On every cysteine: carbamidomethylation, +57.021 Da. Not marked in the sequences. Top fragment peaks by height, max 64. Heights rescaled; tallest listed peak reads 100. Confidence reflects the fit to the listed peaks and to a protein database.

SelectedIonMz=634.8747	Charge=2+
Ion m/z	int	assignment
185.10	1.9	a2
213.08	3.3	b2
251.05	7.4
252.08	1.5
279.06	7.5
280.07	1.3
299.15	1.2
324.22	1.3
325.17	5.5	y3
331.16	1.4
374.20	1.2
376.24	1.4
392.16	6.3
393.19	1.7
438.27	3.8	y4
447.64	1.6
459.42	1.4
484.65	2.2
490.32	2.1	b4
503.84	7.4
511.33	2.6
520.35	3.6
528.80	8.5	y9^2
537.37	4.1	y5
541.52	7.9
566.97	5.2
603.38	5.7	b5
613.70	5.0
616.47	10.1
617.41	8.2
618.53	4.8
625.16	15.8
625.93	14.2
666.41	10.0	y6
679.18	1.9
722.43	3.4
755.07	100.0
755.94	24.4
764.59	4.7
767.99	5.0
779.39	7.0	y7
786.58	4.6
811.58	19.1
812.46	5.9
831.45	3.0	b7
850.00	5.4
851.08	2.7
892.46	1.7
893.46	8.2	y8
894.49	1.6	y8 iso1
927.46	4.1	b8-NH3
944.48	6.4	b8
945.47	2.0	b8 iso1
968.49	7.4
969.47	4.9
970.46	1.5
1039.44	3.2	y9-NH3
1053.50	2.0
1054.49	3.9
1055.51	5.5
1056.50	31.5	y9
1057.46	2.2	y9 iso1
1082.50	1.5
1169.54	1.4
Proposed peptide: VLYNLEVLSSK(+4.03)
Confidence: firm
Close rivals: n/a
Elemental formula: C58H93[2H]4N13O18
Monoisotopic mass: 1267.7326 Da
Precursor mass error: +1.8 ppm
Intensity explained: 26%
Backbone bonds with an ion: 7 of 10
Source protein: Ubiquitin carboxyl-terminal hydrolase 24 (USP24, Q9UPU5)
Protein positions: 1174-1184
Species: Homo sapiens
Observed mass: 1267.735 Da

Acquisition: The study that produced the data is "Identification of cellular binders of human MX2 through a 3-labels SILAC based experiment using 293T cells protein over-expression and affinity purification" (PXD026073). The biological source of the sample is Homo sapiens. Experimental condition: strain: 293T; material: cell lysate; extract: streptavidin affinity purification. Digestion enzyme: trypsin. These spectra were measured on LTQ Orbitrap Velos. Fragment tolerance: 0.5 m/z.